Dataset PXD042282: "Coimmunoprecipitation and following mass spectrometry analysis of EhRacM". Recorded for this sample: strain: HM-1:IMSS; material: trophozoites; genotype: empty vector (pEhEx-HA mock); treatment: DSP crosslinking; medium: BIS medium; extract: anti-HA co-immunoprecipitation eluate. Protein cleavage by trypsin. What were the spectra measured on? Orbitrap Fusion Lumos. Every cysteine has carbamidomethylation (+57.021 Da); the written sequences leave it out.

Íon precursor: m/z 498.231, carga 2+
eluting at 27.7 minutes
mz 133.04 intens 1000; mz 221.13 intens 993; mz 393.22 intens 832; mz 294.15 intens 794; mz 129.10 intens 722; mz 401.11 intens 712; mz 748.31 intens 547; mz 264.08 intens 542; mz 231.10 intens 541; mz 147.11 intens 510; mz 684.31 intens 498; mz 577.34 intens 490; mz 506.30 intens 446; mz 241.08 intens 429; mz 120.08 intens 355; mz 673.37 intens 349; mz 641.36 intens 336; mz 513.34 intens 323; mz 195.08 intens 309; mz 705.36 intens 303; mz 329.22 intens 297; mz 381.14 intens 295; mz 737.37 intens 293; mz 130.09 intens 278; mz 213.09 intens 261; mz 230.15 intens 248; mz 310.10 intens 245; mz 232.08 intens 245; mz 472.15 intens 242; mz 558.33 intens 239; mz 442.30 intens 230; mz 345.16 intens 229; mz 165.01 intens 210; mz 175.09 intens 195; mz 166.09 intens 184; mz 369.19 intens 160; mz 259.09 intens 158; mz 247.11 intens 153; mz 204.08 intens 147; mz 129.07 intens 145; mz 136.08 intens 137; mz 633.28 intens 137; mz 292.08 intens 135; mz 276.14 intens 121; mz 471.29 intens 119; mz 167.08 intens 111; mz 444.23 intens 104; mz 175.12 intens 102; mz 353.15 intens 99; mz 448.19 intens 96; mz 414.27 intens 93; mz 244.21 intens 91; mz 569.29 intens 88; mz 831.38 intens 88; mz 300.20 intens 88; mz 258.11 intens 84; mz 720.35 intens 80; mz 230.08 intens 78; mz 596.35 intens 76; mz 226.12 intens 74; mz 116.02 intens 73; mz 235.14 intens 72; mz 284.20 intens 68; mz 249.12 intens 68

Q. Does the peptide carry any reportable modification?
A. Yes, the following: oxidation on M7.

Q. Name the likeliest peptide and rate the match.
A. EECAIVM(ox)K (confidence 99%)

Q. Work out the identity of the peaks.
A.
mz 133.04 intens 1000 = imm. C(cam); mz 221.13 intens 993 = n/a; mz 393.22 intens 832 = y3; mz 294.15 intens 794 = y2; mz 129.10 intens 722 = y1-H2O; mz 401.11 intens 712 = b3-H2O; mz 748.31 intens 547 = n/a; mz 264.08 intens 542 = n/a; mz 231.10 intens 541 = a2; mz 147.11 intens 510 = y1; mz 684.31 intens 498 = n/a; mz 577.34 intens 490 = y5; mz 506.30 intens 446 = y4; mz 241.08 intens 429 = b2-H2O; mz 120.08 intens 355 = n/a; mz 673.37 intens 349 = y6-CH4SO; mz 641.36 intens 336 = n/a; mz 513.34 intens 323 = y5-CH4SO; mz 195.08 intens 309 = n/a; mz 705.36 intens 303 = n/a; mz 329.22 intens 297 = y3-CH4SO; mz 381.14 intens 295 = n/a; mz 737.37 intens 293 = y6; mz 130.09 intens 278 = y1-NH3; mz 213.09 intens 261 = n/a; mz 230.15 intens 248 = y2-CH4SO; mz 310.10 intens 245 = n/a; mz 232.08 intens 245 = n/a; mz 472.15 intens 242 = b4-H2O; mz 558.33 intens 239 = n/a; mz 442.30 intens 230 = y4-CH4SO; mz 345.16 intens 229 = internal CAI; mz 165.01 intens 210 = n/a; mz 175.09 intens 195 = n/a; mz 166.09 intens 184 = n/a; mz 369.19 intens 160 = y6²⁺; mz 259.09 intens 158 = b2; mz 247.11 intens 153 = n/a; mz 204.08 intens 147 = n/a; mz 129.07 intens 145 = n/a; mz 136.08 intens 137 = n/a; mz 633.28 intens 137 = n/a; mz 292.08 intens 135 = n/a; mz 276.14 intens 121 = y2-H2O; mz 471.29 intens 119 = n/a; mz 167.08 intens 111 = n/a; mz 444.23 intens 104 = internal CAIV; mz 175.12 intens 102 = n/a; mz 353.15 intens 99 = n/a; mz 448.19 intens 96 = n/a; mz 414.27 intens 93 = n/a; mz 244.21 intens 91 = n/a; mz 569.29 intens 88 = n/a; mz 831.38 intens 88 = n/a; mz 300.20 intens 88 = n/a; mz 258.11 intens 84 = n/a; mz 720.35 intens 80 = n/a; mz 230.08 intens 78 = n/a; mz 596.35 intens 76 = n/a; mz 226.12 intens 74 = n/a; mz 116.02 intens 73 = n/a; mz 235.14 intens 72 = n/a; mz 284.20 intens 68 = internal AIV; mz 249.12 intens 68 = n/a